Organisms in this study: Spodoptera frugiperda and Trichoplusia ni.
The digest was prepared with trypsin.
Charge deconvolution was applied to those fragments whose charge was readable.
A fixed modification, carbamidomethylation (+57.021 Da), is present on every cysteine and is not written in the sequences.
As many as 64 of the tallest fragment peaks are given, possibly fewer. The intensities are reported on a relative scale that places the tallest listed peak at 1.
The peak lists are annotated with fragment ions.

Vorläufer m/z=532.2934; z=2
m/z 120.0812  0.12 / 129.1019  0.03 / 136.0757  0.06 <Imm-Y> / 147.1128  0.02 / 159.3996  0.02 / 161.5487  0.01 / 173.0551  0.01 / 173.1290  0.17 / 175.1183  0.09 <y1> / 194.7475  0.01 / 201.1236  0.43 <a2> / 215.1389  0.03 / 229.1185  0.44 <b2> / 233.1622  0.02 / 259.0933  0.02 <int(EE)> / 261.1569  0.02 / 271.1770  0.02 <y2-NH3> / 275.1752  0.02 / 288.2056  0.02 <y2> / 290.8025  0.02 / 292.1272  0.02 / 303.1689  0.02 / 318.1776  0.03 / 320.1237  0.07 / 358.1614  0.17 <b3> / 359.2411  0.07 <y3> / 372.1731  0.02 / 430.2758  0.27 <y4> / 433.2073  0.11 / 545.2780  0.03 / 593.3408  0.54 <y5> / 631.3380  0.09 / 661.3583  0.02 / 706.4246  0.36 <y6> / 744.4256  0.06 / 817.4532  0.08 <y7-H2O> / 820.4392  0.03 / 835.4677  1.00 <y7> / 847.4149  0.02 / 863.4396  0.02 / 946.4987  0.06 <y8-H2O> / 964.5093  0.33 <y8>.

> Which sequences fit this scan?
#1 VEELYAALR, probability 99%

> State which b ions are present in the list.
b2 and b3.

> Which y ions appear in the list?
y1, y2, y3, y4, y5, y6, y7 and y8.